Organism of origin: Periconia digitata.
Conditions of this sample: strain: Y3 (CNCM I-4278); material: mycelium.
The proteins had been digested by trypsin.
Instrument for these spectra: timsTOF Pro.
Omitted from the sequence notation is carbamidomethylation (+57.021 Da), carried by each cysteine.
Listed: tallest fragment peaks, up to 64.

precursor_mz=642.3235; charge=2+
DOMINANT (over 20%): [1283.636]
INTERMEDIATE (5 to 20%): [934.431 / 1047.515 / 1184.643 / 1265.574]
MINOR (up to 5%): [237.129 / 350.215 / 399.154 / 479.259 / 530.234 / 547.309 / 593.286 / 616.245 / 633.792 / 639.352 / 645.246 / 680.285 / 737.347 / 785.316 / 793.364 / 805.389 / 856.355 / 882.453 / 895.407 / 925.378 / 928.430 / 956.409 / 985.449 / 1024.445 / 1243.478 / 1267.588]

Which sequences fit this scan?
VHIEEETGELK, 0.99

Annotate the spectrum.
| m/z | ion |
|---|---|
| 237.129 | b2 |
| 350.215 | b3 |
| 479.259 | b4 |
| 547.309 | y5 |
| 737.347 | b6 |
| 805.389 | y7 |
| 895.407 | b8 |
| 934.431 | y8 |
| 1024.445 | b9 |
| 1047.515 | y9 |
| 1283.636 | precursor |

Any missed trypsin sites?
No missed sites.

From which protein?
Knr4/Smi1-like domain-containing protein (PDIGIT_LOCUS6396, A0A9W4UFH8), residues 344 to 354.

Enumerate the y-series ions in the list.
y5, y7, y8 and y9.